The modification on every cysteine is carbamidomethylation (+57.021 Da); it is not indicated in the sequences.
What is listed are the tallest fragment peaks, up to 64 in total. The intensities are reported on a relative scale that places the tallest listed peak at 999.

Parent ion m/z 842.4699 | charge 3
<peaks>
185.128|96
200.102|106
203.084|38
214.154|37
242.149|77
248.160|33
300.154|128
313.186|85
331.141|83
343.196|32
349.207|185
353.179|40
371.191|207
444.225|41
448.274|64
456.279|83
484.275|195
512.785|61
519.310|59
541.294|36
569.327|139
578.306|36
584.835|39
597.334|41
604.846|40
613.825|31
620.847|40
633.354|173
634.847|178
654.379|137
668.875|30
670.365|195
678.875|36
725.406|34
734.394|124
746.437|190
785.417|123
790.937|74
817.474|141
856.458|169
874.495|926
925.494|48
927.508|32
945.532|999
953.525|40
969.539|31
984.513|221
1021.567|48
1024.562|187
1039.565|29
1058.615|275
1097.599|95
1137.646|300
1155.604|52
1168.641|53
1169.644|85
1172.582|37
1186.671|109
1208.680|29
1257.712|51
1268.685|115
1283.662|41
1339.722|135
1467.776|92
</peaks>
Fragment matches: 248.160 y2 +TK, 349.207 y3 +T, 448.274 y4 +V, 519.310 y5 +A, 633.354 y6 +N, 746.437 y7 +I, 817.474 y8 +A, 874.495 y9 +G, 945.532 y10 +A, 1058.615 y11 +I, 1186.671 y12 +Q, 1257.712 y13 +A, 1021.567 y20(2+), 185.128 b2 +AI, 242.149 b3 +G, 371.191 b4 +E, 484.275 b5 +L, 925.494 b9, 1024.562 b10 +V, 512.785 b10(2+), 1137.646 b11 +L, 569.327 b11(2+), 1268.685 b12 +M, 634.847 b12(2+), 1339.722 b13 +A, 670.365 b13(2+), 1467.776 b14 +Q, 734.394 b14(2+), 790.937 b15(2+) +I, 1039.565 b21(2+), 1169.644 y12-NH3, 584.835 y12-H2O(2+), 620.847 y13-NH3(2+), 353.179 b4-H2O, 214.154 a3, 343.196 a4, 456.279 a5, 200.102 int AQ, 203.084 int MA, 300.154 int IGE, 313.186 int PSK, 331.141 int MAQ, 444.225 int LMAQ, 541.294 int PSKEV, 654.379 int PSKEVL
Leading candidate: AIGELPSKEVLMAQIAGAINAVTTK
Confidence in the match: very high
Chemical formula: C111H193N29O35S; Mass error: -2.2 ppm; Matched intensity: 85%; Residues whose order the peaks leave open: A1-I2, P6-E9, T24-K25

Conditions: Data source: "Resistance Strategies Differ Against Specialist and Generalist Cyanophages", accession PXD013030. Conditions of this sample: organism: Synechococcus; treatment: cyanophage infection. Protease used: trypsin. For these measurements the instrument was Q Exactive and fragmentation was done by HCD.